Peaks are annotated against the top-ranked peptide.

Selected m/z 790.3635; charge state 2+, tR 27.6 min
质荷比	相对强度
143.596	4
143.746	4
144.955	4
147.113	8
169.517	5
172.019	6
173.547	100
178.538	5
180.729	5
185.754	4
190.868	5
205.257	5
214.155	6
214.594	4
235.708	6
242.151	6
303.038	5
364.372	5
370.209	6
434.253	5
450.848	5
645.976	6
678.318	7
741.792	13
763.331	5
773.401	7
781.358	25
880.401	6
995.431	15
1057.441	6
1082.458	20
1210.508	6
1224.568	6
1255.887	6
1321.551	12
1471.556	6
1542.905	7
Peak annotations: y1 +K 147.113; y7 880.401; y8 +D 995.431; y9 +S 1082.458; y10 +Q 1210.508; b2 +QL 242.151; b3 +Q 370.209; y11-NH3 1321.551; a2 214.155; parent-H2O 2+ 781.358
Possible identities:
1) QLQQSDC[Carbamidomethyl]QNSLMK (confidence 99%)
Precursor mass error: -0.4 ppm
Matched intensity: 31%
Cleavages seen: 6 of 12
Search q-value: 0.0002
From protein: Dedicator of cytokinesis protein 10 (Dock10, Q8BZN6)
Protein positions: 1504-1516

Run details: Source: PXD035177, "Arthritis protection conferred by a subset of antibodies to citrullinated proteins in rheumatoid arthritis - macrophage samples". The material is from Mus musculus. Conditions of this sample: material: macrophage protein extract; treatment: LPS stimulation overnight; dose: 500 ng/ml LPS; extract: immunoprecipitation with biotinylated monoclonal antibody. For digestion, trypsin was used. Spectra were recorded on Orbitrap Fusion Lumos using HCD fragmentation.